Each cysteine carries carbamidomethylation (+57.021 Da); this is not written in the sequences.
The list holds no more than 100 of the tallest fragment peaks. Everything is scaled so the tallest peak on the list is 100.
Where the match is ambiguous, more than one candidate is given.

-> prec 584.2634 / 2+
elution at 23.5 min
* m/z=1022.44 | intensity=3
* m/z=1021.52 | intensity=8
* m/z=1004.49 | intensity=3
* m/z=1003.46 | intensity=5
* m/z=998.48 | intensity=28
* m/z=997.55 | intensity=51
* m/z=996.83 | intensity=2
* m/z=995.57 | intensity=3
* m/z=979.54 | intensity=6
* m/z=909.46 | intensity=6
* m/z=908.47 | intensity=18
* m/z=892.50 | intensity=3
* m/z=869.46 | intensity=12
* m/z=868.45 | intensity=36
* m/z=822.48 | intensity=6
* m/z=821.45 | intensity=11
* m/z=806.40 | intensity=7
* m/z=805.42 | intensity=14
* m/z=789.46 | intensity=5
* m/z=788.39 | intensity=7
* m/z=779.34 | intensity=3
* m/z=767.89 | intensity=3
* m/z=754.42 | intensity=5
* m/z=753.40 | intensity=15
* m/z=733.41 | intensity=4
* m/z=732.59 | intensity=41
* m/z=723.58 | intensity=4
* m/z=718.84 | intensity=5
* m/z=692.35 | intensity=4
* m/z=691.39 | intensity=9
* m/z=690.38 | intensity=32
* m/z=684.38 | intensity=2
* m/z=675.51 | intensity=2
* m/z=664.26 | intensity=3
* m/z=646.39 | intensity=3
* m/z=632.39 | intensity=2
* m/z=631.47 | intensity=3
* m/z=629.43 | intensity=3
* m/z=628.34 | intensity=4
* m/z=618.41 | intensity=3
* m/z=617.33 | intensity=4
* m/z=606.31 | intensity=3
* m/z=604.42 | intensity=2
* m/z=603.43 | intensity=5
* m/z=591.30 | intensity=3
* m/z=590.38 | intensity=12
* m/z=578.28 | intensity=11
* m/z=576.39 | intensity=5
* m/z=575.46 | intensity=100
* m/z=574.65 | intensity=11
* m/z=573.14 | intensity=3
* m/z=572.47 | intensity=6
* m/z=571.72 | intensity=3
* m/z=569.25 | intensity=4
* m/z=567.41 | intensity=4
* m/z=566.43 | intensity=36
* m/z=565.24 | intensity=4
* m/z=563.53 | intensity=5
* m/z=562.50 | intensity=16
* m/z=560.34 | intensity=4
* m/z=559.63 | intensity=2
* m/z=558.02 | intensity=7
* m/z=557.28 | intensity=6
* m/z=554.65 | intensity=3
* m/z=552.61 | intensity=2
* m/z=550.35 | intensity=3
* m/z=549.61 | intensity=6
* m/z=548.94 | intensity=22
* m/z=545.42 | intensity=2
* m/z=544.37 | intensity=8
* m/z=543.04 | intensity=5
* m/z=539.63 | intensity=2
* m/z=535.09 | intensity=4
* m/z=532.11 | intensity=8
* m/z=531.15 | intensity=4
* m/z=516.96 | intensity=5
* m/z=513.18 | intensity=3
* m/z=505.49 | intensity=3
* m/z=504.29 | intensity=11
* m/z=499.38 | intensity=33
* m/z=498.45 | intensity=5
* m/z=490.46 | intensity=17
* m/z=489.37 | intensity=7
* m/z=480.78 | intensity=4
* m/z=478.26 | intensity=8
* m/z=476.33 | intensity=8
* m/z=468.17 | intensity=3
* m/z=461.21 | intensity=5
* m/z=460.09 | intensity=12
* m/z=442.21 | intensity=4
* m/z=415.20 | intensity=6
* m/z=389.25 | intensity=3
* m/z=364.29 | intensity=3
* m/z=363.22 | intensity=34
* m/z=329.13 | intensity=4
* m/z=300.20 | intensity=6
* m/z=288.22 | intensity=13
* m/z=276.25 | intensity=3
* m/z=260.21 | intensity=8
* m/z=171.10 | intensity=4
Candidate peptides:
1. DGSSMSVDELK: very strong, 99%
PTMs: none
Chemical formula: C46H78N12O21S
Calculated mass: 1166.5125 Da
Error: -0.2 ppm
Share of listed intensity explained: 30%
Precursor neutral mass: 1166.512 Da
Peaks accounted for: 260.21 is y2 or b3, 329.13 is b4-H2O, 389.25 is y3, 460.09 is b5-H2O, 461.21 is b5-H2O iso1, 478.26 is b5, 504.29 is y4, 505.49 is y4 iso1, 565.24 is b6, 575.46 is precursor-H2O 2+, 603.43 is y5, 604.42 is y5 iso1, 664.26 is b7, 690.38 is y6, 691.39 is y6 iso1, 779.34 is b8, 821.45 is y7, 822.48 is y7 iso1, 908.47 is y8, 909.46 is y8 iso1, 995.57 is y9, 1003.46 is b10-H2O, 1004.49 is b10-H2O iso1, 1021.52 is b10, 1022.44 is b10 iso1

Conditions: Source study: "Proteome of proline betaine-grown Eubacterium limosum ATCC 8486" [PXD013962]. Sample from Eubacterium limosum. Experimental condition: strain: ATCC 8486; material: cells; medium: defined medium with 50 mM proline betaine; treatment: growth substrate proline betaine. Proteolysis was carried out with trypsin. Mass spectrometer: Orbitrap Fusion. MS2 resolution: low (0.5 m/z tolerance).